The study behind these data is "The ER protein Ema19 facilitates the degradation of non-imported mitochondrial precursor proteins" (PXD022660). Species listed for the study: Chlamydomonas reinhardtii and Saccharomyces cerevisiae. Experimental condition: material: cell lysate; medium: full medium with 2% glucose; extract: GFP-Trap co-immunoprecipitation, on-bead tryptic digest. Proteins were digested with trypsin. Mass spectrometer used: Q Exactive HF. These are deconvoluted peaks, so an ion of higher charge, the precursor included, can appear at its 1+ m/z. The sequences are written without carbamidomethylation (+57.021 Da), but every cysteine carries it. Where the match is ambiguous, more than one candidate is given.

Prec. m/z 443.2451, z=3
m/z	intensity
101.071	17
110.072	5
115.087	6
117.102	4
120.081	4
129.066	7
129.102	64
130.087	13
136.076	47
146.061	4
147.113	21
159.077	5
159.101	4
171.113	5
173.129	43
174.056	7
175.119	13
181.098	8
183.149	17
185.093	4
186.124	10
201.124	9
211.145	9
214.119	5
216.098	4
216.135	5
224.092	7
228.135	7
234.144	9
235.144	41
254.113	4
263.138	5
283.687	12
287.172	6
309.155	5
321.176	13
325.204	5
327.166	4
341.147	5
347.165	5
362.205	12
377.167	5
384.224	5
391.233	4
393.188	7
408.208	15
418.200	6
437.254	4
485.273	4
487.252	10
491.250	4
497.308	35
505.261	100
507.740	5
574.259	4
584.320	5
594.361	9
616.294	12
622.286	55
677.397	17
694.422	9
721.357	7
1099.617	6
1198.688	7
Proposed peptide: TGKPLPTQPSSSK
Posterior probability: 99%
Next best: n/a
Modified residues: none
Elemental formula: C57H98N16O20
Bonds covered: 10 of 12
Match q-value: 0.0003
Species: Saccharomyces cerevisiae
Observed mass: 1326.713 Da
Peak assignments:
mz,ion
101.071,Imm-Q
129.102,y1-H2O
130.087,y1-NH3
147.113,y1
159.077,b2
216.135,y2-H2O
234.144,y2
287.172,b3
309.155,internal PTQ-H2O
321.176,y3
327.166,internal PTQ
384.224,b4
408.208,y4
487.252,y5-H2O
497.308,b5
505.261,y5
594.361,b6
616.294,y6-NH3
677.397,b7-H2O